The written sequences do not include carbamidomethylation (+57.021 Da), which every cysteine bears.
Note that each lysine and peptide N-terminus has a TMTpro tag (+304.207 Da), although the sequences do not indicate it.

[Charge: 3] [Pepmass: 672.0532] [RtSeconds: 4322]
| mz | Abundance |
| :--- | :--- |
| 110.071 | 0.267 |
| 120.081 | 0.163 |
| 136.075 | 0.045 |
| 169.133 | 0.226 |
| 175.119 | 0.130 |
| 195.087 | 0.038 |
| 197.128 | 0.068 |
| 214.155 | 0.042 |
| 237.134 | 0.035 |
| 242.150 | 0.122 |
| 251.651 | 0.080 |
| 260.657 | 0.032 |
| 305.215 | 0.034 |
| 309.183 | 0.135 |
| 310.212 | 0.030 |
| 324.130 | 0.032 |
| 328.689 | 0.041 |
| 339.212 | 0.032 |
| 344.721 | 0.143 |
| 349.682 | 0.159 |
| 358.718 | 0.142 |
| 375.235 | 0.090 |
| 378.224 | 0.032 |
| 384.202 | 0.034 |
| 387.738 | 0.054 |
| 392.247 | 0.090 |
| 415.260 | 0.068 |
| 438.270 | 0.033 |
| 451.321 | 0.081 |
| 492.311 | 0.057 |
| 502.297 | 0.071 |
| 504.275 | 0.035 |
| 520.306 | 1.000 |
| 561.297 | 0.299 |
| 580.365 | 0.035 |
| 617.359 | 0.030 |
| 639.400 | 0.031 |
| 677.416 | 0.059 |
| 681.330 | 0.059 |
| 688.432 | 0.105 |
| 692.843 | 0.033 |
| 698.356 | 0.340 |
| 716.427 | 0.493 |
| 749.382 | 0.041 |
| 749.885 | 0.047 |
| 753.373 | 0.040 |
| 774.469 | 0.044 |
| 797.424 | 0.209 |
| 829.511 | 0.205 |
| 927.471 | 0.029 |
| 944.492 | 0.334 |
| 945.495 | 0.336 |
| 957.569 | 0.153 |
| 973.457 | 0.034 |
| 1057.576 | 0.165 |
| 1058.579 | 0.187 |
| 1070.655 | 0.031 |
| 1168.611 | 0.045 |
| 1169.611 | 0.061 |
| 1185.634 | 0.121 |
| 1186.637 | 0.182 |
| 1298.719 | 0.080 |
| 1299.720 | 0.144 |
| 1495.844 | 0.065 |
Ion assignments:
- y1, 175.119
- y3, 375.235
- y4, 504.275
- y5, 561.297
- y6, 698.356
- y6^2, 349.682
- y7, 797.424
- y8, 944.492
- y9, 1057.576
- y10, 1185.634
- y11, 1298.719
- b1, 392.247
- b2, 520.306
- b3, 617.359
- b4, 716.427
- b5, 829.511
- b6, 957.569
- b7, 1070.655
- y6-17, 681.330
- y8-17, 927.471
- y10-17, 1168.611
- b2-18, 502.297
- a2, 492.311
- a4, 688.432
- internal-PV-28, 169.133
- internal-HG, 195.087
- internal-PV, 197.128
- internal-LQ-28, 214.155
- internal-VH, 237.134
- internal-LQ, 242.150
- internal-PVL, 310.212
- internal-HGE, 324.130
- internal-FVH, 384.202
- internal-QPVL, 438.270
- immonium H, 110.071
- immonium F, 120.081
- tag ion, 305.215
- y8 iso1, 945.495
- y9 iso1, 1058.579
- y10-17 iso1, 1169.611
First choice: SQPVLQIFVHGESLR [very high]
PTMs: only the fixed ones
Formula: C85[13C]7H149N23[15N]2O25
Monoisotopic mass: 2013.1332 Da
Backbone bonds with an ion: 13 of 14
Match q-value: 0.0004
Source protein: Long-chain-fatty-acid--CoA ligase 5 (ACSL5, Q9ULC5)
Species: Homo sapiens
Measured neutral mass: 2013.138 Da
Order taken from the database: S13-L14

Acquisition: The sample comes from Homo sapiens. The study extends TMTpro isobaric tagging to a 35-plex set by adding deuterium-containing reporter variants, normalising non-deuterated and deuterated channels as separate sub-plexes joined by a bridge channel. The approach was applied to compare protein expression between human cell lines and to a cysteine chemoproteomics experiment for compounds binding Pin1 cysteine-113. Sample details: material: cells. Protease: trypsin. Precursors were fragmented using HCD.